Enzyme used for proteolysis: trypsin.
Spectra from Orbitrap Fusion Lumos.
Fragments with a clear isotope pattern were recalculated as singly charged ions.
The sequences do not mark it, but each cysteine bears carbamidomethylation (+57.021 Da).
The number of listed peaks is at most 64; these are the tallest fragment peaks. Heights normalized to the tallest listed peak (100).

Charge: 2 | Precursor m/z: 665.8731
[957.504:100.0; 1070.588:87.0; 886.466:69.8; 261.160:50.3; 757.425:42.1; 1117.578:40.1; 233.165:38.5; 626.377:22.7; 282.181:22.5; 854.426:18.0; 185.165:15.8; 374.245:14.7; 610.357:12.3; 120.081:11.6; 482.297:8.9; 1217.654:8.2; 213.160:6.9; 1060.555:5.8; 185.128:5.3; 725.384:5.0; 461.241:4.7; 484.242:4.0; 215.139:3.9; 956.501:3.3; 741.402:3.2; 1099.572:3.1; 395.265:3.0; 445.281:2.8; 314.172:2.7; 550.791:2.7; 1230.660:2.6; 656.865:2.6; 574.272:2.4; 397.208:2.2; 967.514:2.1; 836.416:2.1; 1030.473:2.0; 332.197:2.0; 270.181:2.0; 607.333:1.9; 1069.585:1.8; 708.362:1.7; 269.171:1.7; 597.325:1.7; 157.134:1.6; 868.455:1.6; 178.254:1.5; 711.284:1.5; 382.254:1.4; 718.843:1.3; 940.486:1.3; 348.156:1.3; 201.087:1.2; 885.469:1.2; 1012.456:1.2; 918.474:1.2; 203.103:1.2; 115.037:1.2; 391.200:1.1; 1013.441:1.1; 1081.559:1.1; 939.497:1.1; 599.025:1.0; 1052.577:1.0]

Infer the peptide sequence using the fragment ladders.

Precursor m/z = 665.8731, charge = 2+, neutral mass = 1329.732 Da.

y ladder from the C-terminus, baseline water + proton = 19.018:
y1 185.128: +166.110 = R(+10.01)
y2 282.181: +97.053 = P
y3 395.265: +113.084 = L/I
y4 482.297: +87.032 = S
y5 610.357: +128.060 = Q
y6 757.425: +147.068 = F
y7 886.466: +129.041 = E
y8 957.504: +71.038 = A
y9 1070.588: +113.084 = L/I
y10 1217.654: +147.066 = F
Interval from the last y ion to the full peptide (MH+): 113.08 = L/I

b ladder (N-terminus first), start = proton (1.007):
b2 261.160: +260.153 = a gap (could be F + L/I, in either order)
b3 374.245: +113.085 = L/I
b4 445.281: +71.036 = A

The spectrum is assigned to LFLAEFQSIPR[+10.0083], calculated mass 1329.732 Da. Caveat: nothing in these steps tells L from I.

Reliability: 0.99
Fragment matches: 185.128 (y1 +R[+10.0083]); 282.181 (y2 +P); 395.265 (y3 +I); 482.297 (y4 +S); 610.357 (y5 +Q); 757.425 (y6 +F); 886.466 (y7 +E); 957.504 (y8 +A); 1070.588 (y9 +L); 1217.654 (y10 +F); 261.160 (b2 +LF); 374.245 (b3 +L); 445.281 (b4 +A); 868.455 (y7-H2O); 939.497 (y8-H2O); 940.486 (y8-NH3); 1052.577 (y9-H2O); 918.474 (b8-H2O); 233.165 (a2); 656.865 (prec-H2O 2+); 201.087 (int AE); 314.172 (int LAE); 332.197 (int FLA); 348.156 (int AEF); 461.241 (int FLAE); 120.081 (immonium F)